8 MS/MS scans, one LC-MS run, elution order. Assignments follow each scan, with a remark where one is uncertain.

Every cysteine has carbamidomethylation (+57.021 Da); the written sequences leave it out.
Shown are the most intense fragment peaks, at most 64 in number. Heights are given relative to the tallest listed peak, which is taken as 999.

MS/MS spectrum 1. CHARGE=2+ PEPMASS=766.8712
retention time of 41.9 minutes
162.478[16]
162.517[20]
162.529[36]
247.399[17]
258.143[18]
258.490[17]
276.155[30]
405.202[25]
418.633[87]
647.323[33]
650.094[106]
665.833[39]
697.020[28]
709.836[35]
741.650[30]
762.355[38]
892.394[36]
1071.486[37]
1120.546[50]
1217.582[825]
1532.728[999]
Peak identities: 258.143 -> y2-H2O; 276.155 -> y2; 405.202 -> y3; 647.323 -> y5; 665.833 -> y11²⁺; 762.355 -> y6; 1120.546 -> y9; 1217.582 -> y10; 1532.728 -> p
Potential peptides:
1. N(deam)SLPTKEDIEEEK (0.90)
PTMs: deamidation on N1
Backbone bonds with an ion: 7 of 12
Residues the ladder does not order: N1-S2, T5-E7, I9-E10, E12-K13

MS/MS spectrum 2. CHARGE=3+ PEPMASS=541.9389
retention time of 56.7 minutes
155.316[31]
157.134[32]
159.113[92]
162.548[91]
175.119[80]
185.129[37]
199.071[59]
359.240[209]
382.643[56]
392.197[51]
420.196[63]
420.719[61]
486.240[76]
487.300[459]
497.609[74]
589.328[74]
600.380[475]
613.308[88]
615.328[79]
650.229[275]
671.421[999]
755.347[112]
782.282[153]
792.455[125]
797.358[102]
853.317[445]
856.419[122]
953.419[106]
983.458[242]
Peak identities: 157.134 -> internal AL-CO; 175.119 -> y1; 185.129 -> internal AL; 359.240 -> y3; 382.643 -> b6-H2O²⁺; 486.240 -> b4; 487.300 -> y4; 600.380 -> y5; 671.421 -> y6; 755.347 -> b7-H3PO4; 782.282 -> b6; 853.317 -> b7
Potential peptides:
1. RNSQS(ph)EAVALQAIR at M+1 (0.85)
2. RNS(ph)QSEAVALQAIR at M+1 (0.15)
Too few site-determining ions to place the modification firmly.
PTMs: phosphorylation on S5
Backbone bonds with an ion: 8 of 13
Residues the ladder does not order: R1-Q4, S5-E6, A12-I13

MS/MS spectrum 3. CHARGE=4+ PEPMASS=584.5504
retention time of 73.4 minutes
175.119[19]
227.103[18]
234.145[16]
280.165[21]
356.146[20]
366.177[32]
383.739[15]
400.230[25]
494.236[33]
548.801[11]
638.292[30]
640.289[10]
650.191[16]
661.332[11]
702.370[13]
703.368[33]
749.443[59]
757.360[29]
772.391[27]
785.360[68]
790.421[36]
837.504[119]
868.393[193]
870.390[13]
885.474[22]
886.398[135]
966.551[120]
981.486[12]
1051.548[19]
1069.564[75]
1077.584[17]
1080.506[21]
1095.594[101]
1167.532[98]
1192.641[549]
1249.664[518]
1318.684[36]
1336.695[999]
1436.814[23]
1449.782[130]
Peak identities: 175.119 -> y1; 227.103 -> internal PE; 356.146 -> internal PEE; 366.177 -> b3; 383.739 -> y7²⁺; 400.230 -> y4; 494.236 -> b4; 638.292 -> b6; 749.443 -> y7-NH3; 757.360 -> a7; 785.360 -> b7; 837.504 -> y8; 868.393 -> b8-H2O; 886.398 -> b8; 966.551 -> y9; 981.486 -> b9-H2O; 1077.584 -> y10-H2O; 1095.594 -> y10; 1192.641 -> y11; 1249.664 -> y12; 1318.684 -> y13-H2O; 1336.695 -> y13; 1449.782 -> y14
Potential peptides:
1. N(deam)LHQSGFTLSGPEEAPIRPAGR (0.98)
PTMs: deamidation on N1
Backbone bonds with an ion: 14 of 21
Residues the ladder does not order: N1-H3, S5-G6, P16-R18, P19-G21

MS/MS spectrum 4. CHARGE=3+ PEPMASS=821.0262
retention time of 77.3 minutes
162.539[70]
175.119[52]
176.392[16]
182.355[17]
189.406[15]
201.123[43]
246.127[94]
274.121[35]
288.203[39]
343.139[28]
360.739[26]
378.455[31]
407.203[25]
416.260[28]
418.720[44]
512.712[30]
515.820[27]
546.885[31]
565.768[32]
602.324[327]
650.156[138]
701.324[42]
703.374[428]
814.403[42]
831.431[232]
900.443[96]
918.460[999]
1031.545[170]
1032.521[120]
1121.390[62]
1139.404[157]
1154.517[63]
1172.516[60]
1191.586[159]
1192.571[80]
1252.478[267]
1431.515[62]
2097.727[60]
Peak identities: 175.119 -> y1; 201.123 -> a2; 246.127 -> internal LC-CO; 274.121 -> internal LC; 288.203 -> y2; 416.260 -> y3; 602.324 -> y5; 701.324 -> b6; 703.374 -> y6; 814.403 -> y7-NH3; 831.431 -> y7; 900.443 -> y8-H2O; 918.460 -> y8; 1031.545 -> y9; 1139.404 -> b10-H2O; 1172.516 -> b11-H3PO4; 1191.586 -> y10; 1252.478 -> b11-H2O
Potential peptides:
1. DLNRSDS(ph)DSSLCISQTGEQLR (0.60)
2. DLNRSDSDS(ph)SLCISQTGEQLR (0.25)
3. DLNRSDSDSS(ph)LCISQTGEQLR (0.10)
Too few site-determining ions to place the modification firmly.

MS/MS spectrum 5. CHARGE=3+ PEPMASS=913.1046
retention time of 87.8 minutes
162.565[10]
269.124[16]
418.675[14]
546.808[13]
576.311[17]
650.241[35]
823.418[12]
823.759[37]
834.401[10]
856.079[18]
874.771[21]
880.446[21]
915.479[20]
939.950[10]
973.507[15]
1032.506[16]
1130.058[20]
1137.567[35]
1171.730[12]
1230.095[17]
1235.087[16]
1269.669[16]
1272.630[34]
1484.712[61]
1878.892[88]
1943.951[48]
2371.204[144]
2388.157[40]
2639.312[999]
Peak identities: 269.124 -> b4; 576.311 -> b7; 856.079 -> y23³⁺; 880.446 -> p-H3PO4³⁺; 915.479 -> y8; 939.950 -> y17-H3PO4²⁺; 973.507 -> b11; 1032.506 -> y19-H3PO4²⁺; 1137.567 -> y21-H3PO4²⁺; 1235.087 -> y22²⁺; 1272.630 -> y11; 1484.712 -> y13; 1878.892 -> y17-H3PO4; 2371.204 -> y22-H3PO4
Potential peptides:
1. GGGPPPIGKPDIS(ph)PDLEDGRPAWNSK (0.90)
PTMs: phosphorylation on S13
Backbone bonds with an ion: 7 of 25
Residues the ladder does not order: P5-I7, G8-D11, I12-S13, P14-D15, L16-D18, G19-K26

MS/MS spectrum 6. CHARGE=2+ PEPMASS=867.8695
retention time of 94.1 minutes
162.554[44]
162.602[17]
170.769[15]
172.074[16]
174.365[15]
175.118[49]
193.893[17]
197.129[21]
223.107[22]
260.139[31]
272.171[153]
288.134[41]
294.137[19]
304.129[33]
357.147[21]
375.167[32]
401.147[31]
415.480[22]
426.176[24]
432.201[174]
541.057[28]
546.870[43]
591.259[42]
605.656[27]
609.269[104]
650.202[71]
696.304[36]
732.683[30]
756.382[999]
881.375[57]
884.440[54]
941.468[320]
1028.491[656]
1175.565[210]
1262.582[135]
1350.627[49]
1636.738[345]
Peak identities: 175.118 -> y1; 272.171 -> y2; 288.134 -> b3-H3PO4; 375.167 -> b4-H3PO4; 432.201 -> y3; 609.269 -> b6-H3PO4; 696.304 -> b7-H3PO4; 756.382 -> y6; 881.375 -> b9-H3PO4; 884.440 -> y7; 941.468 -> y8; 1028.491 -> y9; 1175.565 -> y10; 1262.582 -> y11
Potential peptides:
1. AS(ph)FSSFSGQPNICPR (0.70)
2. ASFS(ph)SFSGQPNICPR (0.30)
Too few site-determining ions to place the modification firmly.

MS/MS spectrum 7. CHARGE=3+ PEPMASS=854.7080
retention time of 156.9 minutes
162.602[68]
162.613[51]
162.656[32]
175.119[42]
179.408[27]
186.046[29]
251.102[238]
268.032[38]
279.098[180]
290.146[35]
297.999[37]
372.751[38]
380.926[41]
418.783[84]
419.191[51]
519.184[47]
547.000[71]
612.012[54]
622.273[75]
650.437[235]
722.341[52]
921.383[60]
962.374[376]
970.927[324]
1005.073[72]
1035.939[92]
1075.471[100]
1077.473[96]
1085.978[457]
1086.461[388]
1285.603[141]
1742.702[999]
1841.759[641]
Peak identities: no assignments
Potential peptides: unidentified

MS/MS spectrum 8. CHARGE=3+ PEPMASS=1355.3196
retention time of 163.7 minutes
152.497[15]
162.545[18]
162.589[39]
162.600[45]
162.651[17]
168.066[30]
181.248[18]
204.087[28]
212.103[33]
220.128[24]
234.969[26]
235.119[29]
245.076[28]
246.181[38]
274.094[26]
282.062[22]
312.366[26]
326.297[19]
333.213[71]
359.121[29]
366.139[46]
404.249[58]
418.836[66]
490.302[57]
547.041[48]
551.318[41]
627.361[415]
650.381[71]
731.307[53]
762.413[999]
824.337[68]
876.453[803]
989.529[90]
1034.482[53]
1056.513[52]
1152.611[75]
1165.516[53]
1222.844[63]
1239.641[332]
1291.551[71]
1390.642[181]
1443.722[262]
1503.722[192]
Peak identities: 212.103 -> internal NP; 235.119 -> b2; 245.076 -> internal DE; 246.181 -> y2; 333.213 -> y3; 359.121 -> internal DQD; 404.249 -> y4; 551.318 -> y5; 627.361 -> b6-H3PO4; 762.413 -> y7; 876.453 -> y8; 989.529 -> y9; 1034.482 -> b9; 1152.611 -> y10; 1239.641 -> y11; 1291.551 -> b11; 1390.642 -> b12; 1443.722 -> y13; 1503.722 -> b13
Potential peptides:
1. HPPVLT(ph)PPDQEVIQNLDQDEFQGFSYINPNFASVK (0.90)
PTMs: phosphorylation on T6
Backbone bonds with an ion: 15 of 34
Residues the ladder does not order: H1-P2, P3-D9, Q10-E11, Q14-Q22, G23-F24, P29-N30, V34-K35

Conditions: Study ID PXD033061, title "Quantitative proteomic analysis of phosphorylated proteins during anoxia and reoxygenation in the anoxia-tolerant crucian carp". The sample was prepared from Carassius carassius. Experimental condition: material: brain; extract: phosphopeptides (TiO2 enrichment). Digestion protease: trypsin. Mass spectrometer used: Q Exactive.